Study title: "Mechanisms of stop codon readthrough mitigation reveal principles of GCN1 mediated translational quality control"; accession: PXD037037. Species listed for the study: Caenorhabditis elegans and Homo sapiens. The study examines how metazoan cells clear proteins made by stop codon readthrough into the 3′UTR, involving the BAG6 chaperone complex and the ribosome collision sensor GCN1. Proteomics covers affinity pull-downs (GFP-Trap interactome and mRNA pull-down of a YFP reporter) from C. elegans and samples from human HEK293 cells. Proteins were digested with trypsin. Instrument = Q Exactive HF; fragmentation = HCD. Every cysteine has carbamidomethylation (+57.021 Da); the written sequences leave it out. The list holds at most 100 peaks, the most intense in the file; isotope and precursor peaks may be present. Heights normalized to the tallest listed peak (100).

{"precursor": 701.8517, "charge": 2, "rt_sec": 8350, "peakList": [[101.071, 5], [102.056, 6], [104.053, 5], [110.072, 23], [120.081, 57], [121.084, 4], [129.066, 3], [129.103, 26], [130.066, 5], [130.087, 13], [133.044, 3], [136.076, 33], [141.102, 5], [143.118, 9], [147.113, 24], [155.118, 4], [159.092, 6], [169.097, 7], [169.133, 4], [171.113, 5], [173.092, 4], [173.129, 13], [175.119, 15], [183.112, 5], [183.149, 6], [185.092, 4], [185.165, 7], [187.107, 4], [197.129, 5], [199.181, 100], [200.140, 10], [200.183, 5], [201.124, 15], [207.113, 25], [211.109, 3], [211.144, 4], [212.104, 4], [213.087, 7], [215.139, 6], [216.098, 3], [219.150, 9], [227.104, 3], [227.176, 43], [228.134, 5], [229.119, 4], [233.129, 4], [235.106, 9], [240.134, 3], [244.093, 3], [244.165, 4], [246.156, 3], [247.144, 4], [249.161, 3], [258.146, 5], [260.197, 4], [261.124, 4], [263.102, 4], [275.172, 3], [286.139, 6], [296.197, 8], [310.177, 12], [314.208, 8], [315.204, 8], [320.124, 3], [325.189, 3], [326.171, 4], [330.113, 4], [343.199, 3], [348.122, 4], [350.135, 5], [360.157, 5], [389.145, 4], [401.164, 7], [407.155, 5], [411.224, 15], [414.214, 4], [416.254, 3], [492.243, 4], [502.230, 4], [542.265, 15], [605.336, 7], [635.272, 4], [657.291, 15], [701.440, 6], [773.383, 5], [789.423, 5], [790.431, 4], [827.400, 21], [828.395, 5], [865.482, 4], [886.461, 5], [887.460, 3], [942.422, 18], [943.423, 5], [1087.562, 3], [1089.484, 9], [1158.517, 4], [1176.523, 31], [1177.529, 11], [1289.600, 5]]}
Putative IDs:
#1 ILSFDGIDMTYK (99%)
Mods: none | Elemental formula: C64H99N13O20S | Bonds covered: 10 of 11 | Protein's organism: Caenorhabditis elegans | Measured neutral mass: 1401.689 Da | Order not fixed by the main ion series: G6-I7
What each peak is: 104.053 imm. M | 120.081 imm. F | 121.084 imm. F M+1 | 129.103 y1-H2O | 130.087 y1-NH3 | 136.076 imm. Y | 143.118 internal GI-CO | 147.113 y1 | 171.113 internal GI | 173.129 internal LS-CO | 183.112 internal LS-H2O | 199.181 a2 | 200.183 a2 M+1 | 201.124 internal LS | 207.113 internal SF-CO | 227.176 b2 | 229.119 internal ID | 235.106 internal SF | 263.102 internal FD | 286.139 internal DGI | 296.197 b3-H2O | 310.177 y2 | 314.208 b3 | 320.124 internal FDG | 330.113 internal DMT-H2O | 348.122 internal DMT | 350.135 internal SFD | 360.157 internal IDM | 401.164 internal DGID | 407.155 internal SFDG | 411.224 y3 | 542.265 y4 | 657.291 y5 | 827.400 y7 | 942.422 y8 | 943.423 y8 M+1 | 1089.484 y9 | 1158.517 y10-H2O | 1176.523 y10 | 1177.529 y10 M+1 | 1289.600 y11